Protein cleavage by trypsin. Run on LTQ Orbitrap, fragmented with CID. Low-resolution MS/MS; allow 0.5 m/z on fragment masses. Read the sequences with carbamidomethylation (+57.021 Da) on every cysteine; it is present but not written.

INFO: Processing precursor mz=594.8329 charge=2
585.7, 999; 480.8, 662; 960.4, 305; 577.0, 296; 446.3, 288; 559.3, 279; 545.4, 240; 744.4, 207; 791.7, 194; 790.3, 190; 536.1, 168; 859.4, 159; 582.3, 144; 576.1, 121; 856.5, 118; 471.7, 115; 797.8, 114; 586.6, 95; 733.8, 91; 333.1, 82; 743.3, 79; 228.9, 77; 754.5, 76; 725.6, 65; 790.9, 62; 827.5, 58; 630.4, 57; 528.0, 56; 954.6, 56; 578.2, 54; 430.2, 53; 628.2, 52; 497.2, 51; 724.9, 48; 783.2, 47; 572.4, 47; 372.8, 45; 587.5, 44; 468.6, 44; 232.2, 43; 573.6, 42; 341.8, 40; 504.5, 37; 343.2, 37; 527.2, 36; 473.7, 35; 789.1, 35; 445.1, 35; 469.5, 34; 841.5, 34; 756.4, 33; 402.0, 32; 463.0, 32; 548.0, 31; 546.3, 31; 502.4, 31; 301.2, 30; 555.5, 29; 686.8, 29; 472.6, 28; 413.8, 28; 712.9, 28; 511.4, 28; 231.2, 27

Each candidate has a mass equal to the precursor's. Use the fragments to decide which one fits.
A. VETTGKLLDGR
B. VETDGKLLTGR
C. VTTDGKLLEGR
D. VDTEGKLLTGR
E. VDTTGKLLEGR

It's B: VETDGKLLTGR.

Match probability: 99%
Explained peaks: {"232.2": "y2", "333.1": "y3", "430.2": "y8^2", "445.1": "b4", "446.3": "y4", "480.8": "y9^2", "545.4": "y10^2", "559.3": "y5", "585.7": "prec-H2O^2", "743.3": "b7", "744.4": "y7", "856.5": "b8", "859.4": "y8", "960.4": "y9"}